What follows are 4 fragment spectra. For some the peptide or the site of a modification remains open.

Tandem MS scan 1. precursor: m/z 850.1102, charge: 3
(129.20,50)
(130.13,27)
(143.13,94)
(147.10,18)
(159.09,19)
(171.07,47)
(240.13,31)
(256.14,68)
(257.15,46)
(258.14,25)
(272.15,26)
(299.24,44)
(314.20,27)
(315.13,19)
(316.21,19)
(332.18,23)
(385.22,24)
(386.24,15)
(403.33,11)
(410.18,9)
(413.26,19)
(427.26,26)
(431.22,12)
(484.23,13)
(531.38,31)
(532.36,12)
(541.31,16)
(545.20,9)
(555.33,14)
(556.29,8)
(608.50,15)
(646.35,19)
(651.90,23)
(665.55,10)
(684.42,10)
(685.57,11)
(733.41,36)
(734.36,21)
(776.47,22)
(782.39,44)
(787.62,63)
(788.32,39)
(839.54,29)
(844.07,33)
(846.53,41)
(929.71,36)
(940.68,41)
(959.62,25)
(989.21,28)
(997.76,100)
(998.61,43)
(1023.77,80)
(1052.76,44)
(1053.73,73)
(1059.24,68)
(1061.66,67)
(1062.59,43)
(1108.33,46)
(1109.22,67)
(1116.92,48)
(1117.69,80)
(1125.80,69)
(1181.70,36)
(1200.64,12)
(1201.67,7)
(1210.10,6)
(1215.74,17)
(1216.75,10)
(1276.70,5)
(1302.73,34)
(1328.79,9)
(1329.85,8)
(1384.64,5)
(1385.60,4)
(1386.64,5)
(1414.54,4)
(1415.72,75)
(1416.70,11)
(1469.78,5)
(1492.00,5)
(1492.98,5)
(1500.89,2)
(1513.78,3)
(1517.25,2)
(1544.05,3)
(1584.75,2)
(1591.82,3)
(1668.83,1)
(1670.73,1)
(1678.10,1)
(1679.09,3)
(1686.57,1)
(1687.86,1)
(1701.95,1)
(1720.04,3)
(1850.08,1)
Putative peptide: GLQQQNSDWYLKQLLSDKQQK
Chance of being right: 0.99
Also possible: none
From protein: Ras GTPase-activating-like protein IQGAP1 (IQGAP1, P46940)
Position in protein: 337-357
Observed mass: 2547.309 Da
Fragment annotation: 997.76 y_16 2+; 143.13 a_2; 1125.80 y_18 2+; 1061.66 y_17 2+; 129.20 y_1-H2O; 171.07 b_2; 299.24 b_3; 940.68 y_15 2+; 846.53 y_7; 733.41 y_6; 844.07 p-H2O 3+; 531.38 y_4; 839.54 y_13 2+; 427.26 b_4; 959.62 y_8; 385.22 y_3-H2O; 734.36 y_6 isotope; 646.35 y_5; 159.09 imm(W); 147.10 y_1; 1215.74 y_10; 608.50 y_10 2+; 555.33 b_5; 532.36 y_4 isotope; 403.33 y_3; 1216.75 y_10 isotope; 410.18 b_4-NH3; 1328.79 y_11; 1329.85 y_11 isotope; 1492.98 y_12 isotope; 1492.00 y_12; 1678.10 y_13

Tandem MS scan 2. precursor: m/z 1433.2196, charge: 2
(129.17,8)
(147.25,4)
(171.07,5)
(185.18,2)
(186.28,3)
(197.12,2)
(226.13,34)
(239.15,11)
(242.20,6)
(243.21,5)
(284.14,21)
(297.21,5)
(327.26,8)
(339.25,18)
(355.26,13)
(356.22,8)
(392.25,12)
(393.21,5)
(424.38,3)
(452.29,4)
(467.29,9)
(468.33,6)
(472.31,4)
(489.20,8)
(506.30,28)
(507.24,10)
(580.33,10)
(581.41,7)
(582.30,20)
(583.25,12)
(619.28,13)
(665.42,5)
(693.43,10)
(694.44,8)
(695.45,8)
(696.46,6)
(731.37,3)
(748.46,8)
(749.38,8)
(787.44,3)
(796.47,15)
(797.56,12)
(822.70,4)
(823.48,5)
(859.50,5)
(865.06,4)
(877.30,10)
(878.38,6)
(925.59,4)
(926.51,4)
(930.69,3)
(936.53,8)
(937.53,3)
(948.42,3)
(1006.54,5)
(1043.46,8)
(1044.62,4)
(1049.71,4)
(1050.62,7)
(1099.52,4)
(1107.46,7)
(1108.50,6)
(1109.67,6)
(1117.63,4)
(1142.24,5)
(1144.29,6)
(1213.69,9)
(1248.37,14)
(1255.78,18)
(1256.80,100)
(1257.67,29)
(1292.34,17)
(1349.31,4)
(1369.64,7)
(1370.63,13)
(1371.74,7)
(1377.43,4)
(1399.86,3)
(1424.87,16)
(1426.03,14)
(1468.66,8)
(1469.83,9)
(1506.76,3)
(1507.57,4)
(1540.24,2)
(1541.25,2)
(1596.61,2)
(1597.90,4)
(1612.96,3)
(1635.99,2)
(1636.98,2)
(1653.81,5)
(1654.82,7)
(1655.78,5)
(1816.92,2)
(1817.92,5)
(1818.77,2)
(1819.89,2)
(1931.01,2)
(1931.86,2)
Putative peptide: LGLAPQIQDLYGKVDFTEEEINNMK
Chance of being right: 0.99
Also possible: none
From protein: Ras GTPase-activating-like protein IQGAP1 (IQGAP1, P46940)
Position in protein: 162-186
Observed mass: 2864.425 Da
Fragment annotation: 506.30 y_4; 284.14 b_3; 619.28 y_5; 355.26 b_4; 392.25 y_3; 507.24 y_4 isotope; 580.33 b_6; 693.43 b_7; 877.30 y_7; 489.20 y_4-NH3; 129.17 y_1-H2O; 936.53 b_9; 748.46 y_6; 1468.66 y_12; 327.26 a_4; 1369.64 y_11; 1107.46 y_9; 878.38 y_7 isotope; 171.07 b_2; 1653.81 y_14; 665.42 a_7; 1006.54 y_8; 147.25 y_1; 1049.71 b_10; 452.29 b_5; 424.38 a_5; 937.53 b_9 isotope; 731.37 y_6-NH3; 1816.92 y_15

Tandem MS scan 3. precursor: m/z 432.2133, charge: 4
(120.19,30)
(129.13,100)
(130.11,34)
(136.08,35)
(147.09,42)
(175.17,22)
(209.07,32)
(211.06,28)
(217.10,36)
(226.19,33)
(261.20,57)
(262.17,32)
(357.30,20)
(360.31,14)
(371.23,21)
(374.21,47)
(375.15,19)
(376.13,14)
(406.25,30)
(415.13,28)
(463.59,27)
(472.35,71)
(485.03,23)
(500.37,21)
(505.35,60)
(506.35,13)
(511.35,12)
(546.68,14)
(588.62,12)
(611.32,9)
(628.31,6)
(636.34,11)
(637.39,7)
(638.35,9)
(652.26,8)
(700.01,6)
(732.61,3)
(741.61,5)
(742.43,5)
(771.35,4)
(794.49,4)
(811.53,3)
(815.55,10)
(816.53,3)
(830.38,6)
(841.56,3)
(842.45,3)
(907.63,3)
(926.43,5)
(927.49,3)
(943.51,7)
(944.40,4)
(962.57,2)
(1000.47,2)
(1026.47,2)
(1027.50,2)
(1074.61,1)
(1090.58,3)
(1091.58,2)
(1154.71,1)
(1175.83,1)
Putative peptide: KNKEQLSDM(+15.99)MMINK
Chance of being right: 0.55
Also possible: KNKEQLSDMM(+15.99)MINK (0.40)
From protein: Ras GTPase-activating-like protein IQGAP1 (IQGAP1, P46940)
Position in protein: 940-953
Observed mass: 1724.824 Da
Fragment annotation, assuming the first: 129.13 y_1-H2O; 472.35 b_8 2+; 505.35 y_4; 261.20 y_2; 374.21 y_3; 147.09 y_1; 415.13 b_7 2+; 463.59 b_8-H2O 2+ or b_8-NH3 2+; 500.37 b_4; 371.23 b_3; 357.30 y_3-NH3; 506.35 y_4 isotope; 636.34 y_5; 611.32 b_10 2+ or b_5-NH3; 943.51 b_8; 628.31 b_5; 741.61 b_6; 926.43 b_8-NH3; 944.40 b_8 isotope; 811.53 b_7-NH3; 1090.58 b_9; 927.49 b_8-NH3 isotope; 1091.58 b_9 isotope

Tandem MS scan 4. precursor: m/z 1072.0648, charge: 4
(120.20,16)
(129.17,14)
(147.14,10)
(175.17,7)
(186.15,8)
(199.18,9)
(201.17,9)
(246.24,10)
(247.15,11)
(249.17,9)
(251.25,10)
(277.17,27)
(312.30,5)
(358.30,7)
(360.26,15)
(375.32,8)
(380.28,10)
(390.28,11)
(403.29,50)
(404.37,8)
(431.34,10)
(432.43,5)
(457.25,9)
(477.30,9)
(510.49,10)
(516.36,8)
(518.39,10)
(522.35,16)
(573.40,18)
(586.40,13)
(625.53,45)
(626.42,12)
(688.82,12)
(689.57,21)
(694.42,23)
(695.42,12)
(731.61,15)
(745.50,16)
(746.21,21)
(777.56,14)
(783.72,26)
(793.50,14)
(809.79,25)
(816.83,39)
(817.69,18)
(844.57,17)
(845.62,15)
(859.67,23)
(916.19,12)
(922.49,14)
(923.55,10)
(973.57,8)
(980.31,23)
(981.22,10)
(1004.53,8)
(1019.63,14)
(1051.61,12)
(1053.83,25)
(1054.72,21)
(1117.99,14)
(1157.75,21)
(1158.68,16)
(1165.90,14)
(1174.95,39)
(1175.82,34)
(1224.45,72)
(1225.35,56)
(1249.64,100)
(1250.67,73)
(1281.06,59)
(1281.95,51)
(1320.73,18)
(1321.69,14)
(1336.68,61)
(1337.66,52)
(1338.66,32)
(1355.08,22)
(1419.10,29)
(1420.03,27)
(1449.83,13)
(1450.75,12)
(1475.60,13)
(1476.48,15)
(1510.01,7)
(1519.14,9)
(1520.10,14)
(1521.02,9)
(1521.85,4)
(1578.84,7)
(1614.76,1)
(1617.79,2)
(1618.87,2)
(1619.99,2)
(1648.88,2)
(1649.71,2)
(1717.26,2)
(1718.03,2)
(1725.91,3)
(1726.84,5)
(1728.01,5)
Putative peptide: LHEKGVLLEIEDLQVNQFKNVIFEISPTEEVGDFEVK
Chance of being right: 0.99
Also possible: none
From protein: Ras GTPase-activating-like protein IQGAP1 (IQGAP1, P46940)
Position in protein: 1568-1604
Observed mass: 4284.230 Da
Fragment annotation: 1249.64 y_11; 1250.67 y_11 isotope; 1224.45 b_21 2+; 1336.68 y_12; 1281.06 b_22 2+; 1337.66 y_12 isotope; 625.53 y_11 2+; 816.83 b_21 3+; 1174.95 b_20 2+; 1419.10 b_24 2+; 783.72 b_20 3+; 809.79 b_14 2+; 1053.83 b_18 2+; 980.31 b_17 2+; 694.42 y_6; 522.35 y_4; 120.20 imm(F); 745.50 b_13 2+ or b_19 3+; 922.49 y_8; 1117.99 b_19 2+; 129.17 y_1-H2O; 1165.90 b_20-H2O 2+; 793.50 y_7; 1019.63 b_9; 777.56 b_7; 1475.60 b_25 2+; 1449.83 y_13; 916.19 b_16 2+; 1450.75 y_13 isotope; 1051.61 y_9; 695.42 y_6 isotope; 688.82 b_12 2+; 246.24 y_2; 380.28 b_3; 923.55 y_8 isotope; 251.25 b_2; 510.49 b_9 2+; 147.14 y_1; 1519.14 b_26 2+; 375.32 y_3; 1510.01 b_26-H2O 2+; 1578.84 y_14; 358.30 y_3-NH3; 1725.91 y_15

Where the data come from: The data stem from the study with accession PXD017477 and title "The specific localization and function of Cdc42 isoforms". The sample under study is from Homo sapiens. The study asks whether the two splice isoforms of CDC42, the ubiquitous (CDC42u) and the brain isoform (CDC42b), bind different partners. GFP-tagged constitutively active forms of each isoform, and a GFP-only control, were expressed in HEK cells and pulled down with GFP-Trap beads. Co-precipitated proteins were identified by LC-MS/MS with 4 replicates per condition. Protease for the digest: trypsin. For these measurements the instrument was Orbitrap Fusion and fragmentation was done by HCD. Fragment m/z values are accurate only to about 0.5.